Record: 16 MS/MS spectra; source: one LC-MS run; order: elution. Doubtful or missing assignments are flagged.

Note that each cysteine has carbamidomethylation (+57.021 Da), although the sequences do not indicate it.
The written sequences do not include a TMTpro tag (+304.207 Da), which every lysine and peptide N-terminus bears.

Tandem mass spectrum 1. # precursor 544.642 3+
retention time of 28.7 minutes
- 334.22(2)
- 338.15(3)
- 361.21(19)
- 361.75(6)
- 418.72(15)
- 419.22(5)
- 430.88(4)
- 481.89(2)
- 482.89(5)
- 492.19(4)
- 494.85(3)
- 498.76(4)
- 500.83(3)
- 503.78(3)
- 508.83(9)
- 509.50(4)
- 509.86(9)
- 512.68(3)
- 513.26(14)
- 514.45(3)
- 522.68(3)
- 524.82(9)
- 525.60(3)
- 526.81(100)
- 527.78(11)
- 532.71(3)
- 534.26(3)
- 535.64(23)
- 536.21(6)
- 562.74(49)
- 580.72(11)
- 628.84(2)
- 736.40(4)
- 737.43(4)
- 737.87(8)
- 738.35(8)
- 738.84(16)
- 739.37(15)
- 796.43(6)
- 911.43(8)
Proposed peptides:
  AHPADDGGKR	high
Fragment annotation:
361.21 → y4++
418.72 → y5++ +D
628.84 → y9++
796.43 → b5
911.43 → b6 +D
513.26 → b2 or b8++

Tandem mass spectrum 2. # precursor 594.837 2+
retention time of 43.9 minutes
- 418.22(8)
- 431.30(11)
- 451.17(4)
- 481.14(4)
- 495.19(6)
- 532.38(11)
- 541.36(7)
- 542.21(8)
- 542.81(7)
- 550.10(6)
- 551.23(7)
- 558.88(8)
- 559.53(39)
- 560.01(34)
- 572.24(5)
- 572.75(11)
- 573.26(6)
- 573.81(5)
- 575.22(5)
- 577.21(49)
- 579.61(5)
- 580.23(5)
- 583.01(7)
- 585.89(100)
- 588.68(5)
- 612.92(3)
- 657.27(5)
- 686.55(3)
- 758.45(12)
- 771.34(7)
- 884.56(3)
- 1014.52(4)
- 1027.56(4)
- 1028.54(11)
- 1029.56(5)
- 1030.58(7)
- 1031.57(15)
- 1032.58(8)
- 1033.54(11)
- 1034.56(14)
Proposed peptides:
  LNPEANAR	very high
Fragment annotation:
431.30 → y4
560.01 → y5 +E
657.27 → y6 +P
771.34 → y7 +N
418.22 → b1 +L
532.38 → b2 +N
758.45 → b4 +PE
1014.52 → b7 +ANA
542.21 → y5-H2O
585.89 → precursor-H2O++

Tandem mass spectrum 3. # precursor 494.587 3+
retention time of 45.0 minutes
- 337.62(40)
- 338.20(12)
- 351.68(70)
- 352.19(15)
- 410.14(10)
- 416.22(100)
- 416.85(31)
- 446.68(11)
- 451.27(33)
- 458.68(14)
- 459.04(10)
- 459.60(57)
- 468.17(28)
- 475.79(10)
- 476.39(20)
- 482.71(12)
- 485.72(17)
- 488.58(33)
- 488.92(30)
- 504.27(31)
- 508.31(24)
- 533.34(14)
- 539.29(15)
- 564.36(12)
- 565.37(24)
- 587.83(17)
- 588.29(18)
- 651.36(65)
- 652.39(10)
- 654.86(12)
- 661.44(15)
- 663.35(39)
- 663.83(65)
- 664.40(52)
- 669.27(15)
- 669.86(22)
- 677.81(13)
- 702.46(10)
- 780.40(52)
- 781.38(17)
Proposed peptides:
  YPHEFSGGQR	very high
Fragment annotation:
504.27 → y5
651.36 → y6 +F
780.40 → y7 +E
459.60 → y8++ +H
565.37 → b2 +YP
702.46 → b3 +H
351.68 → b3++
416.22 → b4++ +E
533.34 → b6++ +FS
488.58 → precursor-H2O+++
652.39 → y6 iso1
781.38 → y7 iso1

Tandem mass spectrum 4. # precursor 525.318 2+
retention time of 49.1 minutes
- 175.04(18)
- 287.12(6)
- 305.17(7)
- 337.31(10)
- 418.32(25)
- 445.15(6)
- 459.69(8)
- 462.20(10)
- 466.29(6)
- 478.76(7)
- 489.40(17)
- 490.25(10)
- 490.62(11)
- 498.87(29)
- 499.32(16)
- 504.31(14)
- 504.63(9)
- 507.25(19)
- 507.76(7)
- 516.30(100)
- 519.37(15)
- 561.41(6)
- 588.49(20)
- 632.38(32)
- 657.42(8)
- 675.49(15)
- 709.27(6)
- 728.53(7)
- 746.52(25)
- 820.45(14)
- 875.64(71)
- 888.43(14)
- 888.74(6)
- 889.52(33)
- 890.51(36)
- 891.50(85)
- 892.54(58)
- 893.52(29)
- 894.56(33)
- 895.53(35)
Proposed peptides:
  IAVSAER	low
  LAVSAER	low
Fragment annotation, assuming the first:
175.04 → y1 +R
462.20 → y4 +SAE
561.41 → y5 +V
632.38 → y6 +A
418.32 → b1 +I
489.40 → b2 +A
588.49 → b3 +V
675.49 → b4 +S
746.52 → b5 +A
875.64 → b6 +E
287.12 → y2-NH3
445.15 → y4-NH3
657.42 → b4-H2O
728.53 → b5-H2O
516.30 → precursor-H2O++

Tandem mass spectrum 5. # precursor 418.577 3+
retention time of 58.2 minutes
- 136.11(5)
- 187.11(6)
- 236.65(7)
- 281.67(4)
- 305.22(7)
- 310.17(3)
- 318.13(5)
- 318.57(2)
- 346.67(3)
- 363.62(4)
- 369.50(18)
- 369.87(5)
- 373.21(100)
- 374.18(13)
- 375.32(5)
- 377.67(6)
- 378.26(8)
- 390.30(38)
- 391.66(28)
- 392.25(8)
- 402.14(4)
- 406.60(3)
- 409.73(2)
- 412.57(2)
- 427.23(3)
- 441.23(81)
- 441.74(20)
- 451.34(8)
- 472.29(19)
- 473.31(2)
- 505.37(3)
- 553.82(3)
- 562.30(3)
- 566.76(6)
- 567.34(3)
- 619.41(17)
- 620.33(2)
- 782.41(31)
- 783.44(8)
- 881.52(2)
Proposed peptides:
  SLGGYVPTR	very high
Fragment annotation:
373.21 → y3 +PTR
187.11 → y3++
472.29 → y4 +V
236.65 → y4++
318.13 → y5++ +Y
346.67 → y6++ +G
392.25 → b1 +S
505.37 → b2 +L
562.30 → b3 +G
619.41 → b4 +G
782.41 → b5 +Y
391.66 → b5++
881.52 → b6 +V
441.23 → b6++
136.11 → Imm-Y
374.18 → y3 iso1
473.31 → y4 iso1
620.33 → b4 iso1
783.44 → b5 iso1

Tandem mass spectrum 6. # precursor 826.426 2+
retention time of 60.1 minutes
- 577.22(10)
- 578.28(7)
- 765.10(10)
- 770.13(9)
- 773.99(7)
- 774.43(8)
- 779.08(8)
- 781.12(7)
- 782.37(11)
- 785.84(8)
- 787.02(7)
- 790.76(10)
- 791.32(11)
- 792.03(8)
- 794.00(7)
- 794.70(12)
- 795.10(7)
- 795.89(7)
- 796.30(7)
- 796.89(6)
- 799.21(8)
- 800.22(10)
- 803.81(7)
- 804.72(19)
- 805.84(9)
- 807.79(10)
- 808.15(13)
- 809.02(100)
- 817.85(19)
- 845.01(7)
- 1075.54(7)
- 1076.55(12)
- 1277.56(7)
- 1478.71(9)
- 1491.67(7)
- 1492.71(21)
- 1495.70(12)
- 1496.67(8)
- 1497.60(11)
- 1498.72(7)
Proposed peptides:
  AAATVIEDETGDR	low
Fragment annotation:
577.22 → y5
1075.54 → b8

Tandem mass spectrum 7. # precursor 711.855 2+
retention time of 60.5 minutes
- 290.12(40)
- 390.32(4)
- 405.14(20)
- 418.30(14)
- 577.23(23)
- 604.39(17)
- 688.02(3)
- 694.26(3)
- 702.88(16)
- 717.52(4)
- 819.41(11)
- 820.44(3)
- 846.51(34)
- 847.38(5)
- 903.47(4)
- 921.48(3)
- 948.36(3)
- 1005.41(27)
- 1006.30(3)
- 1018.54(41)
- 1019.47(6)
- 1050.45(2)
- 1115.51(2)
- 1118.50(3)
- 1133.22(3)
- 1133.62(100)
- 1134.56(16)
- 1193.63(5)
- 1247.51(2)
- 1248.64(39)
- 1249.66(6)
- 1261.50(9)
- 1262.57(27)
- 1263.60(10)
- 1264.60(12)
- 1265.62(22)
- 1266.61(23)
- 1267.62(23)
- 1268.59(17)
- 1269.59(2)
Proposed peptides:
  LGELEGDDDR	very high
Fragment annotation:
290.12 → y2 +DR
405.14 → y3 +D
577.23 → y5 +GD
819.41 → y7 +LE
948.36 → y8 +E
1005.41 → y9 +G
418.30 → b1 +L
604.39 → b3 +GE
717.52 → b4 +L
846.51 → b5 +E
903.47 → b6 +G
1018.54 → b7 +D
1133.62 → b8 +D
1248.64 → b9 +D
1115.51 → b8-H2O
390.32 → a1
702.88 → precursor-H2O++
820.44 → y7 iso1
847.38 → b5 iso1
1006.30 → y9 iso1
1019.47 → b7 iso1
1134.56 → b8 iso1
1249.66 → b9 iso1

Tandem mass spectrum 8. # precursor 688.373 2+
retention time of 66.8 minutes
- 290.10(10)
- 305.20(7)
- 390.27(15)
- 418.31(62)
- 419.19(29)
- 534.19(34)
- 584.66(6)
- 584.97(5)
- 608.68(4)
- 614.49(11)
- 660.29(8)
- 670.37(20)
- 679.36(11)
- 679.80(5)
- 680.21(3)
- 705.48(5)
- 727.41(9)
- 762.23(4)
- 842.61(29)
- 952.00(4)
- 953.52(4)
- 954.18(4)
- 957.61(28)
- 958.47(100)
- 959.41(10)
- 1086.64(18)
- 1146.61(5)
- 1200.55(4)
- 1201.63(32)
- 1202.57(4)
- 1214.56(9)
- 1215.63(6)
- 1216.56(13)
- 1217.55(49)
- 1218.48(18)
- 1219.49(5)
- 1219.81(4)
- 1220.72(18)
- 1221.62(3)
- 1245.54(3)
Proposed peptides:
  LPVIDDEDR	very high
Fragment annotation:
290.10 → y2 +DR
419.19 → y3 +E
534.19 → y4 +D
762.23 → y6 +ID
958.47 → y8 +PV
418.31 → b1 +L
614.49 → b3 +PV
727.41 → b4 +I
842.61 → b5 +D
957.61 → b6 +D
1086.64 → b7 +E
1201.63 → b8 +D
390.27 → a1
679.36 → precursor-H2O++
959.41 → y8 iso1
1202.57 → b8 iso1

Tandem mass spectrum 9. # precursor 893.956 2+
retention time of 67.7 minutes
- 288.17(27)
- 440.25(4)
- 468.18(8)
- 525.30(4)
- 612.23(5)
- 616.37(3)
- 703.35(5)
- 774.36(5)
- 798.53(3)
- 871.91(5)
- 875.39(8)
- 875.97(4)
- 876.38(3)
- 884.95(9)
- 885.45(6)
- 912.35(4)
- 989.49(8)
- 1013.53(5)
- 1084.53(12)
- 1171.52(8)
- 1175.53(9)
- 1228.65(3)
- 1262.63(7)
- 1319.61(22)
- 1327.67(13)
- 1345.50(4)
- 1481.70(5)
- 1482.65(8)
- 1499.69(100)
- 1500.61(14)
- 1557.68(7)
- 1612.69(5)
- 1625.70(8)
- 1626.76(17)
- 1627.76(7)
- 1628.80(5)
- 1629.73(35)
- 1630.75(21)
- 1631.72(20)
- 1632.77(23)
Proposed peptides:
  YGSWNTASGVGDLR	very high
Fragment annotation:
288.17 → y2 +LR
616.37 → y6
703.35 → y7 +S
774.36 → y8 +A
875.39 → y9 +T
989.49 → y10 +N
1175.53 → y11 +W
1262.63 → y12 +S
1319.61 → y13 +G
468.18 → b1 +Y
525.30 → b2 +G
612.23 → b3 +S
798.53 → b4 +W
912.35 → b5 +N
1013.53 → b6 +T
1084.53 → b7 +A
1171.52 → b8 +S
1228.65 → b9 +G
1327.67 → b10 +V
1499.69 → b12 +GD
1612.69 → b13 +L
1481.70 → b12-H2O
1482.65 → b12-NH3
440.25 → a1
884.95 → precursor-H2O++
1500.61 → b12 iso1

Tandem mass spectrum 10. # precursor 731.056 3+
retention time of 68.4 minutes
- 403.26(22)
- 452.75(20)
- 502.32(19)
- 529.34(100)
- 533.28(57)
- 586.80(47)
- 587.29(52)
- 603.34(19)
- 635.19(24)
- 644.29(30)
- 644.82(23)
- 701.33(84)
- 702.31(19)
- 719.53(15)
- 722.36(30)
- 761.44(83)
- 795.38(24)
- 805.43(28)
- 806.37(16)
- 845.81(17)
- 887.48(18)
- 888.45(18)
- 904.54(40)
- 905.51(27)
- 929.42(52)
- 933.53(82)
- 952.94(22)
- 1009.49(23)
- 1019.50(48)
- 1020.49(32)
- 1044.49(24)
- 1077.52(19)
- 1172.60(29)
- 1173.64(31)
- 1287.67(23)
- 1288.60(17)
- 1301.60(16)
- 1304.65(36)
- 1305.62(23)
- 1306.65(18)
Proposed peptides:
  QDSVAVDPTSGQVTDVLR	high
Fragment annotation:
502.32 → y4
603.34 → y5 +T
887.48 → y8 +GQV
1172.60 → y11 +PTS
587.29 → y11++
1287.67 → y12 +D
644.82 → y12++
805.43 → b5
403.26 → b5++
904.54 → b6 +V
452.75 → b6++
1019.50 → b7 +D
1304.65 → b10 +PTS
795.38 → b13++ +GQV
845.81 → b14++ +T
952.94 → b16++ +DV
1009.49 → b17++ +L
635.19 → b3 or y12-H2O++
806.37 → b5 iso1
905.51 → b6 iso1
1020.49 → b7 iso1
1288.60 → y12 iso1
1305.62 → b10 iso1

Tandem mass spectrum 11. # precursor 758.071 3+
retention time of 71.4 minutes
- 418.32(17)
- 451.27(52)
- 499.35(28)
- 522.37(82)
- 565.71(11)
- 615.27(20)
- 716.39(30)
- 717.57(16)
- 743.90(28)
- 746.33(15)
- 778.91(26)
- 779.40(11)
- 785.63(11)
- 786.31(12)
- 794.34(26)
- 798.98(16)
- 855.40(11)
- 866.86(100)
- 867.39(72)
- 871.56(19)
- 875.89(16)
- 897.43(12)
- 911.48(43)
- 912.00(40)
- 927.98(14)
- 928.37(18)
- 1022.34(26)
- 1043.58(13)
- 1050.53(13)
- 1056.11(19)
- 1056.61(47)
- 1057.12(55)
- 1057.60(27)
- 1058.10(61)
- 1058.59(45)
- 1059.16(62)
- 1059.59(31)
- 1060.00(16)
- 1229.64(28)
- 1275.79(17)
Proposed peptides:
  NPADAEDLVQETYAK	high
Fragment annotation:
451.27 → y1 +K
522.37 → y2 +A
1043.58 → y6
565.71 → b8++
1229.64 → b9 +V
615.27 → b9++
743.90 → b11++ +QE
794.34 → b12++ +T
875.89 → b13++ +Y
911.48 → b14++ +A
897.43 → y5-H2O
499.35 → b2-NH3
866.86 → b13-H2O++
785.63 → b12-H2O++ or y11++

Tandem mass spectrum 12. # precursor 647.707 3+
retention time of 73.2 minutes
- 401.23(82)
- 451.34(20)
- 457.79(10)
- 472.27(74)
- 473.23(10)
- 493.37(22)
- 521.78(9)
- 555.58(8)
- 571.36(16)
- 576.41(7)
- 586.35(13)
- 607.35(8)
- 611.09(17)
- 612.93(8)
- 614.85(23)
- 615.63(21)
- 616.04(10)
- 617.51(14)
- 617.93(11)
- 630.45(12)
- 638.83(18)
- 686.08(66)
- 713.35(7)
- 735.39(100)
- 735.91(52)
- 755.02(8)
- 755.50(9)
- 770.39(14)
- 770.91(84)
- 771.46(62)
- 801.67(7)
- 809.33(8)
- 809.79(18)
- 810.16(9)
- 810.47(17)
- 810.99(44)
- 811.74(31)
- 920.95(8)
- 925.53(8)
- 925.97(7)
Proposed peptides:
  AGAVVVIAGEGAAVAPER	high
Fragment annotation:
401.23 → y3 +PER
472.27 → y4 +A
571.36 → y5 +V
713.35 → y7 +AA
770.39 → y8 +G
755.02 → y16++
801.67 → b6
521.78 → b9++ +IAG
586.35 → b10++ +E
614.85 → b11++ +G
686.08 → b13++ +AA
735.39 → b14++ +V
770.91 → b15++ +A
810.47 → b16-H2O++
473.23 → y4 iso1

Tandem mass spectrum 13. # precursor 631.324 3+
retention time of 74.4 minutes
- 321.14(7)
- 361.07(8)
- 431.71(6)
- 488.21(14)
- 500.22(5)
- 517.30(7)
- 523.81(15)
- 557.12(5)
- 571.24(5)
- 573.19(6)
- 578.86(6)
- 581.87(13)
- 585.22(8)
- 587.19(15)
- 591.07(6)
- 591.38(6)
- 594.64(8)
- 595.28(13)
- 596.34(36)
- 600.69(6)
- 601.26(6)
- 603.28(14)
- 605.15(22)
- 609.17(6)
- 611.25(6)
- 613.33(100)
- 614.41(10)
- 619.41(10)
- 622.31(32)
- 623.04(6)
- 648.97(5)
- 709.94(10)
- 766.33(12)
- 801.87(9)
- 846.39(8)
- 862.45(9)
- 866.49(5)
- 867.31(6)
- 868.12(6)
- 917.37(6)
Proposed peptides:
  EDELALADQELADR	high
Fragment annotation:
361.07 → y3 +ADR
603.28 → y5 +EL
846.39 → y7 +DQ
917.37 → y8 +A
862.45 → b5
488.21 → b6++ +L
523.81 → b7++ +A
709.94 → b10++ +DQE
766.33 → b11++ +L
801.87 → b12++ +A
585.22 → y5-H2O

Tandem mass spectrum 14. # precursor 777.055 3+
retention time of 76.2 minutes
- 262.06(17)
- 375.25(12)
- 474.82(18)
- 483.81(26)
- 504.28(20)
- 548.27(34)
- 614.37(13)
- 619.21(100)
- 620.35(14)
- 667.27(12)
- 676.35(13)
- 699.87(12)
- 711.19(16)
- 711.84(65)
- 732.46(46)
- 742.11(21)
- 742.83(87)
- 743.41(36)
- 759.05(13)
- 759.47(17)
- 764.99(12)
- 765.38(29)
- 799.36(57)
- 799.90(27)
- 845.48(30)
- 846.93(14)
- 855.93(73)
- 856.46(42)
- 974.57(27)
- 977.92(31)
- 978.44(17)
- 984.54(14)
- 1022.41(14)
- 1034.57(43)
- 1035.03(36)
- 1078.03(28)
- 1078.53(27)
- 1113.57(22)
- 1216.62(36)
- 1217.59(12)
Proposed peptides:
  GTATM(+15.99)TTEGGQELIDELSR	very high
Fragment annotation:
262.06 → y2 +SR
375.25 → y3 +L
504.28 → y4 +E
619.21 → y5 +D
732.46 → y6 +I
845.48 → y7 +L
974.57 → y8 +E
1216.62 → y11 +GGQ
984.54 → b7
1113.57 → b8 +E
614.37 → b10++ +GG
742.83 → b12++ +QE
799.36 → b13++ +L
855.93 → b14++ +I
977.92 → b16++ +DE
1034.57 → b17++ +L
1078.03 → b18++ +S
846.93 → b14-H2O++
765.38 → y14-H2O++ or b5-NH3
620.35 → y5 iso1
1217.59 → y11 iso1

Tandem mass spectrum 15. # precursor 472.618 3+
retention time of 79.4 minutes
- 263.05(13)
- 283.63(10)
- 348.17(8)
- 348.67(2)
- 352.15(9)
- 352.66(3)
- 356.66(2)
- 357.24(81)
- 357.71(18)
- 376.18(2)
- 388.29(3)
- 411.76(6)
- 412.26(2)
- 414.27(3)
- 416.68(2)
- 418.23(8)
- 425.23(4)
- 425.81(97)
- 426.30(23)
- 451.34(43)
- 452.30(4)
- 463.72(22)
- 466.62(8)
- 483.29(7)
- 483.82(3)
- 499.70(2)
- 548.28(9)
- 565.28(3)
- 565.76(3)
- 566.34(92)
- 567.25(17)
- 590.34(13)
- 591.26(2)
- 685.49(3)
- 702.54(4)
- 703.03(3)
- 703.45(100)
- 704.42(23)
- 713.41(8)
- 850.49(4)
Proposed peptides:
  IDGLFDK	very high
Fragment annotation:
451.34 → y1 +K
566.34 → y2 +D
283.63 → y2++
713.41 → y3 +F
357.24 → y3++
499.70 → y6++ +DGL
418.23 → b1 +I
590.34 → b3 +DG
703.45 → b4 +L
352.15 → b4++
850.49 → b5 +F
425.81 → b5++
483.29 → b6++ +D
548.28 → y2-H2O
685.49 → b4-H2O
466.62 → precursor-H2O+++
452.30 → y1 iso1
567.25 → y2 iso1
591.26 → b3 iso1
704.42 → b4 iso1

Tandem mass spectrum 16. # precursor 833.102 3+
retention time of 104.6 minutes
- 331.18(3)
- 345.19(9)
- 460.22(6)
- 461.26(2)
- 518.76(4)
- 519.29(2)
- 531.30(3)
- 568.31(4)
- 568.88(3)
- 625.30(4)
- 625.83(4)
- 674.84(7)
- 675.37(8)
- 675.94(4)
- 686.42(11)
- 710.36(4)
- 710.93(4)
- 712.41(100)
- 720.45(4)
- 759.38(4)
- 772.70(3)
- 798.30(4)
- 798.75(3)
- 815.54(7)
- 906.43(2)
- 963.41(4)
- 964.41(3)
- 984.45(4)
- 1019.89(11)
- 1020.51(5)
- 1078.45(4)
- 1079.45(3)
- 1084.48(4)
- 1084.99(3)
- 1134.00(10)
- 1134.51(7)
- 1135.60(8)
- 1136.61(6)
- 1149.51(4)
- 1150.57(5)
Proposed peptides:
  DALSTMLVGGVADGFDLAEVGR	high
Fragment annotation:
331.18 → y3 +VGR
460.22 → y4 +E
531.30 → y5 +A
759.38 → y7 +DL
906.43 → y8 +F
963.41 → y9 +G
1078.45 → y10 +D
1149.51 → y11 +A
1135.60 → b8
675.37 → b11++ +GGV
710.36 → b12++ +A
1019.89 → b18++
1134.00 → b20++ +EV
461.26 → y4 iso1
964.41 → y9 iso1
1079.45 → y10 iso1
1136.61 → b8 iso1

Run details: This one is from Streptomyces formicae. Sample conditions: material: whole-cell biomass; medium: SFM agar; time: 5 days growth. Proteolysis: trypsin. Mass spectrometer: Orbitrap Eclipse. Fragmentation method: CID. Expect fragment mass errors of up to 0.5 m/z.